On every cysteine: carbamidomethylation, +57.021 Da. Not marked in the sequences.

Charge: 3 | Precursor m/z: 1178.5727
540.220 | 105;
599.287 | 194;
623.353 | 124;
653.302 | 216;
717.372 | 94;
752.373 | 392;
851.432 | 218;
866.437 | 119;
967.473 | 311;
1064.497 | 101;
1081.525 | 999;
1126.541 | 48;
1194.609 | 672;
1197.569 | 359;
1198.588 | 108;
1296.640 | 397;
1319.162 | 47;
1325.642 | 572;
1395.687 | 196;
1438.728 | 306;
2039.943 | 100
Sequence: SEHWIVVSGMAVVVNDDQELMLNTNESTFIR
Match confidence: very high, 99%
Lower-ranked matches: none found
Mods: none | Calculated mass: 3532.6967 Da | Protein match: Alginate biosynthesis protein AlgA (PP_1776, Q88M00) | Residues: 407-437 | Precursor neutral mass: 3532.696 Da
Explained peaks:
540.220 b4
599.287 b11^2
623.353 y5
653.302 b5
752.373 b6
851.432 b7
866.437 y7
967.473 y8
1064.497 y9-17
1081.525 y9
1126.541 b10
1194.609 y10
1197.569 b11
1296.640 b12
1325.642 y11
1438.728 y12
2039.943 y17

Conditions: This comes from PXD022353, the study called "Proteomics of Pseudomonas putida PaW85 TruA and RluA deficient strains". This sample is of Pseudomonas putida KT2440 origin. Experimental condition: strain: PaW85 (KT2440 isogenic); material: whole cells; genotype: truA deletion; medium: M9 glucose + casamino acids; time: mid-log phase. Protease for the digest: trypsin. The instrument was LTQ Orbitrap XL.